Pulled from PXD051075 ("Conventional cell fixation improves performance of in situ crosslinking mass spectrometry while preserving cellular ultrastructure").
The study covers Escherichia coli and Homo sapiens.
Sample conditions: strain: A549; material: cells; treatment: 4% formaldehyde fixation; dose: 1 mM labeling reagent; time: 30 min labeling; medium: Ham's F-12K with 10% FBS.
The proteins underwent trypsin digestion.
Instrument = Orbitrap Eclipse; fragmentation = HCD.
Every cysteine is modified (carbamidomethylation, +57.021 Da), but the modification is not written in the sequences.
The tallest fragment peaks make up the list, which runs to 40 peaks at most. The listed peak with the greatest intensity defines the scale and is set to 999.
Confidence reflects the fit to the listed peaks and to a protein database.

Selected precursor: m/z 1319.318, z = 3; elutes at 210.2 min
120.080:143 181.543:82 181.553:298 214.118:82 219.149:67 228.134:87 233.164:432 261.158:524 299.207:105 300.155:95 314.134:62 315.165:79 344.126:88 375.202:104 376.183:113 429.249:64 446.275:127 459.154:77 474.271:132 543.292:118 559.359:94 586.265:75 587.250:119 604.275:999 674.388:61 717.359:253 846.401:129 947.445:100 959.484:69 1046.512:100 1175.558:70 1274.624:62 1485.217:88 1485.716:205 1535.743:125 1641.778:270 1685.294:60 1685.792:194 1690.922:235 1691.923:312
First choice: IFVGGLSPDTPEEK[Propionyl]IREYFGGFGEVESIELPMDNK (35%)
Annotation:
120.080 143 F immonium
181.543 82 ?
181.553 298 ?
214.118 82 int. VGG
219.149 67 ?
228.134 87 int. GGL
233.164 432 a2
261.158 524 b2
299.207 105 ?
300.155 95 ?
314.134 62 int. PDT
315.165 79 int. GGLS
344.126 88 int. PMD
375.202 104 ?
376.183 113 y3
429.249 64 ?
446.275 127 a5
459.154 77 ?
474.271 132 b5
543.292 118 ?
559.359 94 ?
586.265 75 y5-H2O
587.250 119 y5-NH3
604.275 999 y5
674.388 61 b7
717.359 253 y6
846.401 129 y7
947.445 100 ?
959.484 69 y8
1046.512 100 y9
1175.558 70 y10
1274.624 62 y11
1485.217 88 y25²⁺
1485.716 205 y25²⁺ M+1
1535.743 125 y26²⁺
1641.778 270 y28²⁺
1685.294 60 y29²⁺
1685.792 194 y29²⁺ M+1
1690.922 235 ?
1691.923 312 ?